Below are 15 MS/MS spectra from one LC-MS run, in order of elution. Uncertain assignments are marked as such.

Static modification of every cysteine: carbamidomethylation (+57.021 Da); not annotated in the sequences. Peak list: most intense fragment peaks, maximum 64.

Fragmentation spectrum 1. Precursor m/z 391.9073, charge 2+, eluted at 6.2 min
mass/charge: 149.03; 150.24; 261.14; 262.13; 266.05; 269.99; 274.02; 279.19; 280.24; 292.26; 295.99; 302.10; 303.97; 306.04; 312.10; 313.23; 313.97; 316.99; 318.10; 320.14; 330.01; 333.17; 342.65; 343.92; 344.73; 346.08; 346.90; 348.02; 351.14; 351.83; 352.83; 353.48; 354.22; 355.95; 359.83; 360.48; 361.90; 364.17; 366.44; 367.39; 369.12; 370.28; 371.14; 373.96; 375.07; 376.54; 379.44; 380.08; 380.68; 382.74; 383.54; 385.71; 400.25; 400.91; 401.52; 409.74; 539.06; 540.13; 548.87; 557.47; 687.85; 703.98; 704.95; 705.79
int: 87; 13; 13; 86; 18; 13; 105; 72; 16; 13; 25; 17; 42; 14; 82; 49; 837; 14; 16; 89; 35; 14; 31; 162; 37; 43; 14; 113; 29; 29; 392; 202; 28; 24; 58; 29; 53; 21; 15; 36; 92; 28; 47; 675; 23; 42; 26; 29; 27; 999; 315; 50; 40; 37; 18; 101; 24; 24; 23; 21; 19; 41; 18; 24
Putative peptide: no confident match

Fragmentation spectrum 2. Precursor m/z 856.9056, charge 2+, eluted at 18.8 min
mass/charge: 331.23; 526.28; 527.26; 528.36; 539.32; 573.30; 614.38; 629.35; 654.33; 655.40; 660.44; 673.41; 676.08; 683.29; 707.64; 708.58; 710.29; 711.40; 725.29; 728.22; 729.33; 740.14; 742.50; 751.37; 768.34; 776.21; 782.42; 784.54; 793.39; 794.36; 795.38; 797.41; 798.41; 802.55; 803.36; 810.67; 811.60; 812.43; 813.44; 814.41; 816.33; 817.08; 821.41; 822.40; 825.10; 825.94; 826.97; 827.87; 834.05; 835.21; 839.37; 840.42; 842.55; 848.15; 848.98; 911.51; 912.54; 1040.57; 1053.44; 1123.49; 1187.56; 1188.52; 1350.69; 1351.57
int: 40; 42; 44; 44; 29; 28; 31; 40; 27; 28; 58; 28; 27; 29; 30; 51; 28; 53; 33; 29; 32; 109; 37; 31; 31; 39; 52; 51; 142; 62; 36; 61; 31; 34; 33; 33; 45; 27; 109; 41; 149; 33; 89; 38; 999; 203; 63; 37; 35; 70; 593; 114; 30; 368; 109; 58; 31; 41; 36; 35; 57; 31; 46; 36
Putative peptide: YAKYM[+15.9949]ENHSIEGVR
Match confidence: high, 99%
Lower-ranked matches: none
Mass error: -1.3 ppm
Fragment ions:
848.15,precursor-H2O²⁺
740.14,y12²⁺
797.41,y7
660.44,y6
911.51,y8
1187.56,y10
1350.69,y11
526.28,b4
1040.57,y9
331.23,y3
1351.57,y11 13C
1053.44,b8
1123.49,b9-NH3
798.41,y7 13C
1188.52,y10 13C
912.54,y8 13C
573.30,y5
673.41,b5
655.40,b5-H2O

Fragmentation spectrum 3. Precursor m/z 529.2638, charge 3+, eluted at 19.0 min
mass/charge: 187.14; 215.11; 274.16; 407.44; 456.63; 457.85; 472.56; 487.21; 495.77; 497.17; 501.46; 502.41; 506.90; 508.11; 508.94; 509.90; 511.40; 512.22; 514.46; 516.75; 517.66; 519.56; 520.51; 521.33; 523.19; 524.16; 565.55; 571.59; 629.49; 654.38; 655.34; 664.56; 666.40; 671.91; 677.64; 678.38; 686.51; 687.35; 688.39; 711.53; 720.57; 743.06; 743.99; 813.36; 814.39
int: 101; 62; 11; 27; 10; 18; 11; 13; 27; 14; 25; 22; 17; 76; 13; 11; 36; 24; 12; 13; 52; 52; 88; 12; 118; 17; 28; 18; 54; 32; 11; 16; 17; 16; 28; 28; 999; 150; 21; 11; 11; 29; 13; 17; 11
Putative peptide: TLNKQGMM[+15.9949]M[+15.9949]SIATK
Match confidence: fairly high, 85%
Lower-ranked matches: TLNKQGM[+15.9949]MM[+15.9949]SIATK [very low, 15%]
Mass error: +1.4 ppm
Fragment ions, assuming the first:
686.51,y12²⁺
523.19,precursor-H2O³⁺
187.14,a2
215.11,b2
629.49,y11²⁺
743.06,y13²⁺
565.55,y10²⁺
407.44,y7²⁺
495.77,y13³⁺

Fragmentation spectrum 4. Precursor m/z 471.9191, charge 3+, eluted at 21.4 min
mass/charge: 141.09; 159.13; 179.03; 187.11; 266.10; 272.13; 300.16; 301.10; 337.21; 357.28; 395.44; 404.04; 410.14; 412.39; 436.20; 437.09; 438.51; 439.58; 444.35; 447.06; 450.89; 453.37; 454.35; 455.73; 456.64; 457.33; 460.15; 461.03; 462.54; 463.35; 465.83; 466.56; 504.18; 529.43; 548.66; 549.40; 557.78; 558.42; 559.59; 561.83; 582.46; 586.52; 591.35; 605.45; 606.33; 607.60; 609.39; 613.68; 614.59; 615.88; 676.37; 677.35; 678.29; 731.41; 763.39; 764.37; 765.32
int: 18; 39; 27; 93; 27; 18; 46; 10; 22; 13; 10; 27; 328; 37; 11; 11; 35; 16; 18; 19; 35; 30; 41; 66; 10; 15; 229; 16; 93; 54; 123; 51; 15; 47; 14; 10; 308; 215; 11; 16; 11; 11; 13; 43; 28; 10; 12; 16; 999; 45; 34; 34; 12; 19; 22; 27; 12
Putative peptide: GELGM[+15.9949]SPPGSKIPK
Match confidence: fairly high, 90%
Lower-ranked matches: none
Mass error: +1.5 ppm
Fragment ions:
614.59,y12²⁺
410.14,y12³⁺
557.78,y11²⁺
187.11,b2
455.73,y9²⁺
300.16,b3
159.13,a2
412.39,y8²⁺

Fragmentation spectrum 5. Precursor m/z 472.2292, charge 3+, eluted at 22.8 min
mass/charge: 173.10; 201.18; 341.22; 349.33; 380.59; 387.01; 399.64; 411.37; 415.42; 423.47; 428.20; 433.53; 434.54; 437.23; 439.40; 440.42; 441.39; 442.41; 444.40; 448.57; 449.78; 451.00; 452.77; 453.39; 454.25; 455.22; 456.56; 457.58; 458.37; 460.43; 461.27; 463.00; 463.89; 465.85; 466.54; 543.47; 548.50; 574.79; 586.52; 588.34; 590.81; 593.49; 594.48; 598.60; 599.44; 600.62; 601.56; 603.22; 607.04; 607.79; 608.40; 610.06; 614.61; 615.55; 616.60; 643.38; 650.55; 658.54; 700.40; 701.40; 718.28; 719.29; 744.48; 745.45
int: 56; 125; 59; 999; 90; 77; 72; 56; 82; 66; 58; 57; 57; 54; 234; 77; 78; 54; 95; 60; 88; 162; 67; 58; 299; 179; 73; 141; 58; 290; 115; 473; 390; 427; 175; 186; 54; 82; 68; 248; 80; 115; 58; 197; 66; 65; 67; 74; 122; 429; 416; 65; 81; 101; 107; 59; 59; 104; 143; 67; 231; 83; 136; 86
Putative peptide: unassigned

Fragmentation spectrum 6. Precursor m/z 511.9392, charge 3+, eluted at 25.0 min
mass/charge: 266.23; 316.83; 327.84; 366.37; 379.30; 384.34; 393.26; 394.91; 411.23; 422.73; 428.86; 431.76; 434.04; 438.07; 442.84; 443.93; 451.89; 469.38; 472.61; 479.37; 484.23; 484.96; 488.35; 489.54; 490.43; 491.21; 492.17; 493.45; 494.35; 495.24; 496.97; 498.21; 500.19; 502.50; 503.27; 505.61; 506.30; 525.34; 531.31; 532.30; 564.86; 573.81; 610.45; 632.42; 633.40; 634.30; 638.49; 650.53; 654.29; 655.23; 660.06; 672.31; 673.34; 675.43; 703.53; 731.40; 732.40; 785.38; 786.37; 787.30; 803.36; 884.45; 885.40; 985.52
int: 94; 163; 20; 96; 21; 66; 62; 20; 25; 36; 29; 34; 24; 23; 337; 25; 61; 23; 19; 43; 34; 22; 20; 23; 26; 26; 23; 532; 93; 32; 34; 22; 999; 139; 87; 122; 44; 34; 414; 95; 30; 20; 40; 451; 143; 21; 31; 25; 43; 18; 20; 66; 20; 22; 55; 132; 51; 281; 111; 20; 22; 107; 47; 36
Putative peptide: EEEKSSLVTPSISK
Match confidence: high, 99%
Lower-ranked matches: none
Mass error: +1.6 ppm
Fragment ions:
493.45,b9-H2O²⁺
632.42,y6
531.31,y5
442.84,b8-H2O²⁺
785.38,b7-H2O
316.83,y6²⁺
633.40,y6 13C
502.50,b9²⁺
731.40,y7
786.37,b7-H2O 13C
884.45,b8-H2O
366.37,y7²⁺
532.30,y5 13C
266.23,y5²⁺
672.31,b6-H2O
451.89,b8²⁺
732.40,y7 13C
885.40,b8-H2O 13C
422.73,y8²⁺
638.49,y12²⁺
803.36,b7
573.81,y11²⁺
673.34,b6-H2O 13C

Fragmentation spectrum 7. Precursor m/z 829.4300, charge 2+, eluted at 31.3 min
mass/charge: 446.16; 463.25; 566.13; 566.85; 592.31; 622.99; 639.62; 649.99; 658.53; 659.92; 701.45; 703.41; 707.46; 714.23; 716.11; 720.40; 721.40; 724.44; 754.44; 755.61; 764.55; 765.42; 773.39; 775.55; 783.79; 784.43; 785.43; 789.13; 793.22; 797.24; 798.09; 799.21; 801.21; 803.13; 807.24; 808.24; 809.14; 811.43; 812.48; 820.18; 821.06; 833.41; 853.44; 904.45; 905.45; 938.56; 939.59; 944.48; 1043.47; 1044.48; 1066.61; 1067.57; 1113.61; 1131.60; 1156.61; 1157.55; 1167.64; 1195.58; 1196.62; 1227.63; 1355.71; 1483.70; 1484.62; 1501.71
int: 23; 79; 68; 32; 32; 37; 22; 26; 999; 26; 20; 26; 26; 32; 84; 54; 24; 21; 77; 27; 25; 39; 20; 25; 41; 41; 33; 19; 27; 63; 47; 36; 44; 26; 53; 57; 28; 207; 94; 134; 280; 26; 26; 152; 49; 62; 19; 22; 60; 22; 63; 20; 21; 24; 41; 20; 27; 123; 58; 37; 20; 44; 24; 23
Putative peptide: LNDAALRALQECQR
Match confidence: high, 99%
Lower-ranked matches: none
Mass error: +5.3 ppm
Fragment ions:
658.53,y11²⁺
904.45,y7
820.18,precursor-H2O²⁺
1195.58,b11
716.11,y12²⁺
463.25,y3
754.44,b7
1066.61,b10
938.56,b9
1043.47,y8-NH3
1196.62,b11 13C
720.40,y5
905.45,y7 13C
1483.70,b13
1156.61,y9-NH3
622.99,y10²⁺
1227.63,y10-NH3
592.31,y4
1167.64,a11
755.61,b7 13C
833.41,y6
1484.62,b13 13C
721.40,y5 13C
446.16,y3-NH3
1044.48,y8-NH3 13C
1355.71,b12
1157.55,y9-NH3 13C
1067.57,b10 13C
939.59,b9 13C

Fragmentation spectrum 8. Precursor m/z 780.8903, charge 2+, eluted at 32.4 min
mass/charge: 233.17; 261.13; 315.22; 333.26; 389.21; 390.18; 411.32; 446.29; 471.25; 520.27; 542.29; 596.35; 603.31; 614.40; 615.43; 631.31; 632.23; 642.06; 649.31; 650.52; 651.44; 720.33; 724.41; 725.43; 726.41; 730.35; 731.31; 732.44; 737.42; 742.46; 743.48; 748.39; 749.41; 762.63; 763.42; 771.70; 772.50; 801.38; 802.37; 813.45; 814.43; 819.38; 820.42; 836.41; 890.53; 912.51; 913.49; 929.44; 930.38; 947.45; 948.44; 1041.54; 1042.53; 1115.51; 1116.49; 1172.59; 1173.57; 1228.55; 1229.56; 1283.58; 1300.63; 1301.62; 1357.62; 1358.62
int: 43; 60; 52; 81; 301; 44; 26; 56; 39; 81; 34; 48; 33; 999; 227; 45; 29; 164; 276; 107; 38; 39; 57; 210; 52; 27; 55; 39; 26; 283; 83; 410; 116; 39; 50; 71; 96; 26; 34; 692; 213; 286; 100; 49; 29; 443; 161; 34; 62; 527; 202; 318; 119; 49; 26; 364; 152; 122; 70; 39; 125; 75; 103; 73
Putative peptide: no confident match

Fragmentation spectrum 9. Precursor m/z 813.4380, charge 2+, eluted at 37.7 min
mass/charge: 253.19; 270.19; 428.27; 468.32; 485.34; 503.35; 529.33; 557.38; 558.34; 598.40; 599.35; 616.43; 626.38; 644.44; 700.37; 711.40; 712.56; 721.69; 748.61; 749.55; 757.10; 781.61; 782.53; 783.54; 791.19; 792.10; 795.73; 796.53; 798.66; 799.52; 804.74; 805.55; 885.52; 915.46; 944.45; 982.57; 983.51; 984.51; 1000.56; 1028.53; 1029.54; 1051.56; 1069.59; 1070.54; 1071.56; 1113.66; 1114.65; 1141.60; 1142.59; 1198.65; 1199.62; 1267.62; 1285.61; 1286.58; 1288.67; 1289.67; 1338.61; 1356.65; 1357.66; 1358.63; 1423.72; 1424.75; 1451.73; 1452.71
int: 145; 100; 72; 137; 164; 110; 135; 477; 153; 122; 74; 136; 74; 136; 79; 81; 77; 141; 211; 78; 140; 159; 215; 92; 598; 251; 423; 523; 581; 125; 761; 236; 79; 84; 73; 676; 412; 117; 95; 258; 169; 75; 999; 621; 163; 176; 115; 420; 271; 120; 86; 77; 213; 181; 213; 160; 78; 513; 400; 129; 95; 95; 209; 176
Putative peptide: LRASESPSSLIFYR
Match confidence: high, 99%
Lower-ranked matches: none
Mass error: +2.5 ppm
Fragment ions:
1069.59,y9
804.74,precursor-H2O²⁺
982.57,y8
1070.54,y9 13C
1356.65,y12
557.38,b5
1141.60,b11
983.51,y8 13C
1357.66,y12 13C
1142.59,b11 13C
1028.53,b10
1285.61,y11
1288.67,b12
1451.73,b13
1286.58,y11 13C
1452.71,b13 13C
1113.66,a11
1029.54,b10 13C
485.34,y3
1289.67,b12 13C
558.34,b5 13C
253.19,b2-NH3
757.10,y13²⁺
616.43,a6
644.44,b6
529.33,a5
598.40,y4
1198.65,y10
270.19,b2
1000.56,a10
1423.72,a13
1199.62,y10 13C
915.46,b9
711.40,y5
885.52,y7
1338.61,y12-H2O
1267.62,y11-H2O
1051.56,y9-H2O
626.38,b6-H2O
428.27,b4

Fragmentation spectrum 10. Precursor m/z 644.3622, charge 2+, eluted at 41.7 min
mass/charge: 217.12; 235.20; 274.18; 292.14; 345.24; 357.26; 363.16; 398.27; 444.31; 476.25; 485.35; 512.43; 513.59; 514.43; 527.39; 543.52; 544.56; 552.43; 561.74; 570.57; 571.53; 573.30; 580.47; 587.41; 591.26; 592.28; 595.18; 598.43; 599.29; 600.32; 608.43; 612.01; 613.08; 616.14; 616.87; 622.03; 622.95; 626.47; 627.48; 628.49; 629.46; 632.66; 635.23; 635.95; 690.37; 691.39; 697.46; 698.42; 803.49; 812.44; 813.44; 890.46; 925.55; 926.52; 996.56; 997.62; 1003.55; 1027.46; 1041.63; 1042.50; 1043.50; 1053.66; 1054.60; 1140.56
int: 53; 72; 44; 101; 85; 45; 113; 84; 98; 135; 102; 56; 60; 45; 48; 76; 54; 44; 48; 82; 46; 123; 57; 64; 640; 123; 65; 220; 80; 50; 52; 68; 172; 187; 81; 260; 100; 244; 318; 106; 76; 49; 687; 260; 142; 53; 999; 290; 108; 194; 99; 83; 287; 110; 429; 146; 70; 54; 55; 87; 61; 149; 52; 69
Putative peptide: AYGVPVKPMTPK
Match confidence: low, 60%
Lower-ranked matches: none
Fragment ions:
697.46,b7-H2O
635.23,precursor-H2O²⁺
996.56,y9
925.55,b9-H2O
812.44,b8
1053.66,y10
997.62,y9 13C
476.25,y4
573.30,y5
363.16,a4
292.14,b3
813.44,b8 13C
345.24,y3
235.20,b2
587.41,b6
1027.46,b10-NH3
217.12,b2-H2O
1054.60,y10 13C
527.39,y10²⁺
274.18,b3-H2O

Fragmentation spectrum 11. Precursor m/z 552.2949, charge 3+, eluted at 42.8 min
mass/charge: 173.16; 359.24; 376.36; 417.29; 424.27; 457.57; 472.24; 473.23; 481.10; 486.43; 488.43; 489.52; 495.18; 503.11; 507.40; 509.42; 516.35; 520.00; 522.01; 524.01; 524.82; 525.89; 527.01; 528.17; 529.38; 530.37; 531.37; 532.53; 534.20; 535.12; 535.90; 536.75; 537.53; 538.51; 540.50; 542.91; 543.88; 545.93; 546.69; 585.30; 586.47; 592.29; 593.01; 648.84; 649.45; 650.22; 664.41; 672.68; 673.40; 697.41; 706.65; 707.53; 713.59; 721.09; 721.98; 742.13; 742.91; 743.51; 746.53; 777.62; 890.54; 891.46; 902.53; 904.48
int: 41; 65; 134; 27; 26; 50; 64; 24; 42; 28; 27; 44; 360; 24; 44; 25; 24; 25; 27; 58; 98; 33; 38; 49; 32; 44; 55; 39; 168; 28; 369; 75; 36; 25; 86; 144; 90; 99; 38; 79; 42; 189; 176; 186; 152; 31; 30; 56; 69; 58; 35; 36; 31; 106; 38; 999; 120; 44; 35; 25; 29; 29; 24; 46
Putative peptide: AAAQNSPEDEGLLIVK
Match confidence: low, 40%
Lower-ranked matches: GSVEPDRYVILGGHR [very low, 10%]
Fragment ions, assuming the first:
535.90,b11²⁺
592.29,b12²⁺
542.91,b6
376.36,b8-H2O²⁺
721.09,y13²⁺
585.30,y5
359.24,y3
472.24,y4
473.23,y4 13C

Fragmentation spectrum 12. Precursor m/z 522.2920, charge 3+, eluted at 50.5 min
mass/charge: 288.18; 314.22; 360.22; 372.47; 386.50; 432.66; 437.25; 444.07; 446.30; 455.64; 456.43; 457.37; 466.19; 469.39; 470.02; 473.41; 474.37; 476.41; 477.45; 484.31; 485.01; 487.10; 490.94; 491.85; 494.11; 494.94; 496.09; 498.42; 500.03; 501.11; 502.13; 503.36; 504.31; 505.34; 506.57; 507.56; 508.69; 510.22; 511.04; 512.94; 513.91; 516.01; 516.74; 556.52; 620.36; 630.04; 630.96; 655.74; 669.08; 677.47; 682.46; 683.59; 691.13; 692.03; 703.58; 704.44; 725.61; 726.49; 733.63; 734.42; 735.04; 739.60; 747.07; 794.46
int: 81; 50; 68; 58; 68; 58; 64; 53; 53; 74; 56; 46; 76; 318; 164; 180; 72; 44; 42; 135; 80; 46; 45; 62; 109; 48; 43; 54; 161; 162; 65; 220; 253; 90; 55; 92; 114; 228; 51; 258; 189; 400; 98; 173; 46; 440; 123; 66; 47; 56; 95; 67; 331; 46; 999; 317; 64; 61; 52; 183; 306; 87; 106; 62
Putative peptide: no confident match

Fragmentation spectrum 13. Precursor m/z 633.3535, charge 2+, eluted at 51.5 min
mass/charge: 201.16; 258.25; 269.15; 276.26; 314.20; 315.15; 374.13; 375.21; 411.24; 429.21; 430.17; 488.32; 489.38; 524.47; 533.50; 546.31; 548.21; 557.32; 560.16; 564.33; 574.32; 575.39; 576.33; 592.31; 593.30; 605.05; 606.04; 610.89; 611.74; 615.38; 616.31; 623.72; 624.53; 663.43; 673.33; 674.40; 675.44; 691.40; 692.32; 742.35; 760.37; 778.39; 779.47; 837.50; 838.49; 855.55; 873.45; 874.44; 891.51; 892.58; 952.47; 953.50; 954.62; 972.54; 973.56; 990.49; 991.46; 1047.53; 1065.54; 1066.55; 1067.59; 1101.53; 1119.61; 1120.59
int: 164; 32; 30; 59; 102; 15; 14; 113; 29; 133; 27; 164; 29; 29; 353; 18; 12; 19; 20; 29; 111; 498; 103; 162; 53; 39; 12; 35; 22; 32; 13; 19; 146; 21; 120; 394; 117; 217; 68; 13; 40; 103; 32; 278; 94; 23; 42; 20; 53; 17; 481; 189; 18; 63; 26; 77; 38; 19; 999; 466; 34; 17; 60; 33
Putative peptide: unassigned

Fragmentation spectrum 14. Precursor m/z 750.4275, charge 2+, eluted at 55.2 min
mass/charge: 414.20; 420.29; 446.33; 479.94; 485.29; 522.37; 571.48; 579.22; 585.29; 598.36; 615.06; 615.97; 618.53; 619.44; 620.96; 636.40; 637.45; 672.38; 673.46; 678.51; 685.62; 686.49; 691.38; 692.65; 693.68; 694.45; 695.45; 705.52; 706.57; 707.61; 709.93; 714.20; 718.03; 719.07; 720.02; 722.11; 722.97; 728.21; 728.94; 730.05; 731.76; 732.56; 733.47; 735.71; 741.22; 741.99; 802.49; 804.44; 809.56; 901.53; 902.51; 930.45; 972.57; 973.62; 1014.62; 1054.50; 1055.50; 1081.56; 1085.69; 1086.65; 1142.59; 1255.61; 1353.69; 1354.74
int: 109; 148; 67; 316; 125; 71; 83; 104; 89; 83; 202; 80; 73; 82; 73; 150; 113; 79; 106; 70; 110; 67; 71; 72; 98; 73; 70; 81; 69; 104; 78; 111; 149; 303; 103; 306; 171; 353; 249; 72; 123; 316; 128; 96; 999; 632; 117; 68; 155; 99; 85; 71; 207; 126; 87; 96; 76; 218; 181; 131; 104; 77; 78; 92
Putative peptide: not identified

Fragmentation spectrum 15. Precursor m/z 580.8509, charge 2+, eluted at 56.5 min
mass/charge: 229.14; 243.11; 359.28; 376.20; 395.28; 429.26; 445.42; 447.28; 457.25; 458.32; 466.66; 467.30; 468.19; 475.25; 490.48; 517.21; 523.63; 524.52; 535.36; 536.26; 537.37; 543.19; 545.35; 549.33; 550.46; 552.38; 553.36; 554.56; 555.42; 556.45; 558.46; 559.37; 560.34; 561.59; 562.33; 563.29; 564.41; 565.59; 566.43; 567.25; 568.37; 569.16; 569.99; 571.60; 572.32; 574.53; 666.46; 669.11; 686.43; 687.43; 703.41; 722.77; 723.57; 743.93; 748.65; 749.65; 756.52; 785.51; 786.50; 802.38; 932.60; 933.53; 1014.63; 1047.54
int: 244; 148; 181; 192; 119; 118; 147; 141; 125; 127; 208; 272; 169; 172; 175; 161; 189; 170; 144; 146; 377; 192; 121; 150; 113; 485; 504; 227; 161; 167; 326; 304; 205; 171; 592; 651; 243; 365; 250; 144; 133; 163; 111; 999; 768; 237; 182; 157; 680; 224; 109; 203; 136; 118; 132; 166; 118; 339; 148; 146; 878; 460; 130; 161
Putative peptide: no confident match

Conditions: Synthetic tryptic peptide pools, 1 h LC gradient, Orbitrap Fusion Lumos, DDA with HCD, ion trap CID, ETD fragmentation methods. Which fragmentation method? CID. Low-resolution MS/MS; allow 0.5 m/z on fragment masses. No biological sample was used; the peptides were synthesised.